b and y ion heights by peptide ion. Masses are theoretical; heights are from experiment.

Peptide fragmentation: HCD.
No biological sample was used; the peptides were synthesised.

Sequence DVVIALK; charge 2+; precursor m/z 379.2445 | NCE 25
147.113	6	y1
215.103	31	b2
260.197	9	y2
272.197	3	y5^2+
314.171	5	b3
321.731	1	y6^2+
331.234	17	y3
427.255	1	b4
444.318	27	y4
498.292	1	b5
543.386	100	y5
642.455	1	y6

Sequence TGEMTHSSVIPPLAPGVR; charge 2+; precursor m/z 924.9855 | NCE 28
175.119	3	y1
288.119	3	b3
428.262	13	y4
499.299	6	y5
520.207	1	b5
657.266	11	b6
665.385	9	y13^2+
709.436	5	y7
715.909	4	y14^2+
744.298	11	b7
781.430	1	y15^2+
806.488	100	y8
831.330	6	b8
845.951	1	y16^2+
919.572	21	y9
930.399	18	b9
1018.641	7	y10
1043.483	56	b10
1105.673	15	y11
1192.705	21	y12
1329.764	6	y13
1350.672	3	b13
1421.709	4	b14

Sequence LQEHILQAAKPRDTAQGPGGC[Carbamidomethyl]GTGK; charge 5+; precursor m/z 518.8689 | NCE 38
147.113	17	y1
204.134	40	y2
242.150	31	b2
261.621	8	y5^2+
305.182	23	y3
311.171	4	b5^2+
362.203	49	y4
367.169	54	y8^2+
367.713	2	b6^2+
371.193	6	b3
395.679	5	y9^2+
431.743	10	b7^2+
467.261	4	b8^2+
500.948	3	b13^3+
508.251	27	b4
522.234	23	y5
534.630	4	b14^3+
558.309	20	b15^3+
579.255	34	y6
600.995	4	b16^3+
620.003	8	b17^3+
621.336	36	b5
636.277	100	y7
652.353	4	b18^3+
729.841	3	y15^2+
733.330	21	y8
790.351	13	y9
801.442	5	b14^2+
836.960	10	b15^2+
862.478	8	b7
864.926	2	y18^2+
929.500	6	b17^2+
933.515	9	b8
1004.552	8	b9

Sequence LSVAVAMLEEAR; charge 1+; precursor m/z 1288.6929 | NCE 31
175.119	72	y1
246.156	100	y2
371.229	31	b4
375.199	56	y3
470.297	13	b5
541.334	18	b6
617.325	15	y5
672.375	23	b7
748.366	11	y6
785.459	11	b8
819.403	13	y7

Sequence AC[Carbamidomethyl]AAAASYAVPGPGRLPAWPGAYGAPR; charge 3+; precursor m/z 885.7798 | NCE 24
232.075	9	b2
303.112	13	b3
374.149	9	b4
394.706	1	y8^2+
445.186	9	b5
516.224	6	b6
603.255	2	b7
757.383	2	b16^2+
766.319	2	b8
783.420	1	y15^2+
788.405	8	y8
811.931	3	y16^2+
837.356	5	b9
860.458	100	y17^2+
909.992	15	y18^2+
936.424	10	b10
945.510	22	y19^2+
1027.042	16	y20^2+
1070.558	29	y21^2+
1106.077	25	y22^2+
1141.595	19	y23^2+
1142.574	18	y11
1177.114	11	y24^2+
1212.632	15	y25^2+

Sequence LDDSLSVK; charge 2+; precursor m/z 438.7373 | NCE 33
147.113	39	y1
229.118	17	b2
246.181	13	y2
333.213	22	y3
431.177	4	b4
446.297	7	y4
533.329	16	y5
648.356	50	y6
763.383	100	y7

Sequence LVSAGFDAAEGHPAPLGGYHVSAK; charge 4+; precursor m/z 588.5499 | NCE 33
147.113	25	y1
213.160	85	b2
218.150	7	y2
300.192	15	b3
305.182	29	y3
311.171	6	y9^3+
371.229	6	b4
404.250	13	y4
409.711	8	y8^2+
514.780	40	y10^2+
541.309	19	y5
592.960	14	y18^3+
598.825	15	y12^2+
641.983	9	y19^3+
660.990	9	y20^3+
695.865	16	y14^2+
704.373	6	y6
760.386	30	y15^2+
761.383	30	b8
761.394	30	y7
795.899	48	b17^2+
795.905	48	y16^2+
818.416	27	y8
831.423	59	y17^2+
832.420	30	b9
888.937	100	y18^2+
931.500	9	y9
962.471	22	y19^2+
990.982	80	y20^2+
1026.500	11	y21^2+
1028.552	43	y10
1196.642	56	y12

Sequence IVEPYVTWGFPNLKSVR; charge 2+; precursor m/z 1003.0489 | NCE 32
175.119	12	y1
213.160	42	b2
274.187	2	y2
342.202	17	b3
489.314	7	y4
602.318	16	b5
652.859	9	y11^2+
701.387	10	b6
702.393	16	y12^2+
783.925	2	y13^2+
802.435	2	b7
813.494	75	y7
832.451	66	y14^2+
896.973	12	y15^2+
960.562	19	y8
1017.584	100	y9
1203.663	63	y10
1304.711	90	y11
1403.779	15	y12
1663.896	9	y14

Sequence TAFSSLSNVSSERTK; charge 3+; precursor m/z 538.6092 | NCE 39
147.113	13	y1
173.092	45	b2
248.160	5	y2
320.160	5	b3
354.188	3	y6^2+
404.262	12	y3
460.743	2	y8^2+
504.259	10	y9^2+
533.304	7	y4
604.318	6	y11^2+
620.336	29	y5
647.833	5	y12^2+
707.368	100	y6
806.437	30	y7
920.480	30	y8
1007.512	62	y9
1120.596	10	y10
1207.628	7	y11
1294.660	5	y12

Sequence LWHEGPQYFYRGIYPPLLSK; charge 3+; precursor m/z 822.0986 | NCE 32
147.113	43	y1
234.145	100	y2
300.171	16	b2
347.229	41	y3
437.230	88	b3
557.366	14	y5
566.272	30	b4
623.294	10	b5
654.419	72	y6
727.414	10	y12^2+
824.407	23	b13^2+
905.939	70	b14^2+
921.501	36	y15^2+
950.012	85	y16^2+
954.465	15	b15^2+
1014.533	76	y17^2+
1059.533	23	b17^2+
1083.062	55	y18^2+

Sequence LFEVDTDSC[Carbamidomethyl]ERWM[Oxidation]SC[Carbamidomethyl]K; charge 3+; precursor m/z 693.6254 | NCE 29
147.113	22	y1
261.160	46	b2
307.143	4	y2
394.175	8	y3
630.252	16	y9^2+
687.765	10	y10^2+
727.290	4	y5
738.289	31	y11^2+
795.803	61	y12^2+
845.337	71	y13^2+
909.858	100	y14^2+
983.392	35	y15^2+
1259.497	3	y9

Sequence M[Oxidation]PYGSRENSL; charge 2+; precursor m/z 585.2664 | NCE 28
132.102	9	y1
219.134	14	y2
245.095	25	b2
408.159	27	b3
463.222	10	y8^2+
465.180	8	b4
476.203	7	b8^2+
511.749	43	y9^2+
519.719	18	b9^2+
618.321	4	y5
705.353	15	y6
708.313	2	b6
762.374	100	y7
837.356	2	b7
925.437	78	y8
951.399	5	b8
1022.490	40	y9
1038.431	3	b9

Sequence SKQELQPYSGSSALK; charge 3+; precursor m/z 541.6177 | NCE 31
147.113	14	y1
216.134	10	b2
260.197	5	y2
293.663	9	b5^2+
325.179	5	y7^2+
344.193	6	b3
357.693	11	b6^2+
406.219	9	b7^2+
406.711	4	y8^2+
418.266	4	y4
455.237	75	y9^2+
473.235	24	b4
487.751	3	b8^2+
505.298	5	y5
562.320	27	y6
586.320	32	b5
649.352	100	y7
714.378	35	b6
812.415	27	y8
909.468	94	y9

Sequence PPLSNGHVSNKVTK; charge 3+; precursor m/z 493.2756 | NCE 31
147.113	14	y1
195.113	3	b2
248.160	27	y2
308.197	1	b3
347.229	8	y3
352.180	37	b7^2+
388.237	5	y7^2+
401.714	8	b8^2+
445.230	4	b9^2+
456.767	4	y8^2+
475.324	2	y4
485.277	1	y9^2+
502.251	2	b10^2+
509.272	4	b5
542.299	5	y10^2+
566.293	23	b6
566.299	23	b11^2+
585.815	33	y11^2+
589.367	4	y5
615.833	14	b12^2+
642.357	27	y12^2+
666.357	5	b13^2+
676.399	39	y6
690.883	100	y13^2+
703.352	20	b7
775.467	22	y7
802.421	4	b8
912.526	2	y8
969.548	2	y9
1083.591	1	y10
1170.623	5	y11